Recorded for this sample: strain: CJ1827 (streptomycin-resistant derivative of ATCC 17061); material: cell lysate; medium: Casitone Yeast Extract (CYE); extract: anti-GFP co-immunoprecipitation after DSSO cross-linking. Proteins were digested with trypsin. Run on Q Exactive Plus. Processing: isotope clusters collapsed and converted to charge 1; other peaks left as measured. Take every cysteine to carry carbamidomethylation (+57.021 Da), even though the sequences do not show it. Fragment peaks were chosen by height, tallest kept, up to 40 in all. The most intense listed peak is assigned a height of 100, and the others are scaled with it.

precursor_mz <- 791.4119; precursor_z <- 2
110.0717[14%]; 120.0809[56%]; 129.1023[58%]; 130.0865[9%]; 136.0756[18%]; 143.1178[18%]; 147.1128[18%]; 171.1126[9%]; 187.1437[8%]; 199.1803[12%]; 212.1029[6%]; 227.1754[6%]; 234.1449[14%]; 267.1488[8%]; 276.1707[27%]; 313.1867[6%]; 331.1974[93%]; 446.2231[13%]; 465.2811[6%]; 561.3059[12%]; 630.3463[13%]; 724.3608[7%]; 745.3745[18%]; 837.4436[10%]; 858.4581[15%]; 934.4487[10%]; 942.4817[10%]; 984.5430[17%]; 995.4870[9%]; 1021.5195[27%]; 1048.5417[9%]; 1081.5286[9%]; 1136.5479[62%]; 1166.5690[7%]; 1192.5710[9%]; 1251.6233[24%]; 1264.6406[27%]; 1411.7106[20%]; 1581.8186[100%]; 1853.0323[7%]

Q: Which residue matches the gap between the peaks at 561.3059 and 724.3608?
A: The spacing of 163.0549 matches tyrosine (Y), whose residue mass is 163.0633.

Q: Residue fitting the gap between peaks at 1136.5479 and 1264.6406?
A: The spacing of 128.0927 matches lysine (K), whose residue mass is 128.0950.

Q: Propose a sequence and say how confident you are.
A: GIFKDYIDALDPSK
Confidence: near certain
Runners-up: n/a

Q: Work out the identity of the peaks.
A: 120.0809 imm F, 129.1023 y1-H2O, 130.0865 y1-NH3, 136.0756 imm Y, 143.1178 a2, 147.1128 y1, 171.1126 b2, 234.1449 y2, 276.1707 int. FK, 313.1867 y3-H2O, 331.1974 y3, 446.2231 y4, 561.3059 b5, 630.3463 y6, 724.3608 b6, 745.3745 y7, 837.4436 b7, 858.4581 y8, 1021.5195 y9, 1136.5479 y10, 1251.6233 b11, 1264.6406 y11, 1411.7106 y12, 1581.8186 precursor

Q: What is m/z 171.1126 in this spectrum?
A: m/z: 171.1126 | Ion: b2 | Description: the first 2 residues (GI), charge 1+

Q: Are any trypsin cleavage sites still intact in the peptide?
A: The count is 1, after K4.

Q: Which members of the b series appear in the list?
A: b2, b5, b6, b7 and b11.